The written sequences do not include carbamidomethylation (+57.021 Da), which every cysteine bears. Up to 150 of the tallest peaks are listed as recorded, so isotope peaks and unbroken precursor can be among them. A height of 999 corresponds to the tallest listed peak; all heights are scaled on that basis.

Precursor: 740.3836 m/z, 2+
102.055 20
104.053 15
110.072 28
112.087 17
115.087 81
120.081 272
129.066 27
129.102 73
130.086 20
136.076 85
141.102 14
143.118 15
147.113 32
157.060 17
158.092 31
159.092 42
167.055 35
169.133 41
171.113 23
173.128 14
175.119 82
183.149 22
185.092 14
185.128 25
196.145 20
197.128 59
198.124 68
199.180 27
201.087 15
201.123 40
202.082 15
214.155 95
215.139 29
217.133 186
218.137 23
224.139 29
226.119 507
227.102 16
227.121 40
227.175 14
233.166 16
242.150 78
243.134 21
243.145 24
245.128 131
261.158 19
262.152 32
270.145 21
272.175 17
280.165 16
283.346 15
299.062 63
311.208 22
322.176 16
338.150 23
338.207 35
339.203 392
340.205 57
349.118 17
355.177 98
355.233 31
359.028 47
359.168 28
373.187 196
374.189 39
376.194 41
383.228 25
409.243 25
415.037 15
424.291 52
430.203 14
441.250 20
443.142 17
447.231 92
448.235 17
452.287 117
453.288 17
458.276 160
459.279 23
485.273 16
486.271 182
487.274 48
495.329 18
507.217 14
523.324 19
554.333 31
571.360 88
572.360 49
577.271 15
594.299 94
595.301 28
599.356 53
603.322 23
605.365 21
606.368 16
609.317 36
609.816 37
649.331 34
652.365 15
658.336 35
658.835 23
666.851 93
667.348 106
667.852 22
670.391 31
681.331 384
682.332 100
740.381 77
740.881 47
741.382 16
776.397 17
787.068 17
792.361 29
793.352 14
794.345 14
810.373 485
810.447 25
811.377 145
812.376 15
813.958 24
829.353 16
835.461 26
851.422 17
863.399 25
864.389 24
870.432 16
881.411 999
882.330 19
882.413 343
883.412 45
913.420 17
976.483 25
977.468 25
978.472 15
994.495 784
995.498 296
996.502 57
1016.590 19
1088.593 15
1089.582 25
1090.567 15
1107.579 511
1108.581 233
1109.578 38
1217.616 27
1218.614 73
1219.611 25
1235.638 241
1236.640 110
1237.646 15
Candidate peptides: {"FPQLLAESFANSR": 0.99}
Chemical formula: C67H102N18O20 | Calculated monoisotopic mass: 1478.7518 Da | Share of listed intensity explained: 84% | Backbone bonds with an ion: 12 of 12 | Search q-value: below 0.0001 | Observed mass: 1478.753 Da | Stretches of unproven order: none
Matched peaks:
  175.119 y1
  262.152 y2
  376.194 y3
  447.231 y4
  594.299 y5
  681.331 y6
  810.373 y7
  881.411 y8
  994.495 y9
  1107.579 y10
  1235.638 y11
  666.851 y12^2
  245.128 b2
  373.187 b3
  486.271 b4
  599.356 b5
  670.391 b6
  1218.614 b11
  158.092 y1-NH3
  359.168 y3-NH3
  430.203 y4-NH3
  577.271 y5-NH3
  792.361 y7-H2O
  793.352 y7-NH3
  863.399 y8-H2O
  864.389 y8-NH3
  976.483 y9-H2O
  977.468 y9-NH3
  1217.616 y11-H2O
  609.317 y11-H2O^2
  658.336 y12-NH3^2
  355.177 b3-H2O
  217.133 a2
  458.276 a4
  571.360 a5
  740.381 parent^2
  185.128 LA internal
  198.124 PQ-CO internal
  199.180 LL-CO internal
  201.087 AE internal
  202.082 NS internal
  214.155 QL-CO internal
  226.119 PQ internal
  227.175 LL internal
  242.150 QL internal
  339.203 PQL internal
  355.233 QLL internal
  452.287 PQLL internal
  523.324 PQLLA internal
  652.365 PQLLAE internal
  102.055 imm E
  112.087 imm R-NH3
  120.081 imm F
  218.137 a2 isotope
  227.121 PQ internal isotope
  340.205 PQL internal isotope
  374.189 b3 isotope
  448.235 y4 isotope
  453.288 PQLL internal isotope
  459.279 a4 isotope
  487.274 b4 isotope
  572.360 a5 isotope
  595.301 y5 isotope
  609.816 y11-H2O^2 isotope
  658.835 y12-NH3^2 isotope
  667.348 y12^2 isotope
  667.852 y12^2 2nd isotope
  682.332 y6 isotope
  740.881 parent^2 isotope
  741.382 parent^2 2nd isotope
  811.377 y7 isotope
  812.376 y7 2nd isotope
  882.413 y8 isotope
  883.412 y8 2nd isotope
  978.472 y9-NH3 isotope
  995.498 y9 isotope
  996.502 y9 2nd isotope
  1108.581 y10 isotope
  1109.578 y10 2nd isotope
  1219.611 b11 isotope
  1236.640 y11 isotope
  1237.646 y11 2nd isotope

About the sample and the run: Organism: Dicentrarchus labrax. Recorded for this sample: material: liver; time: 85 days of feeding. Cleaved with trypsin. Analysis was carried out on Q Exactive.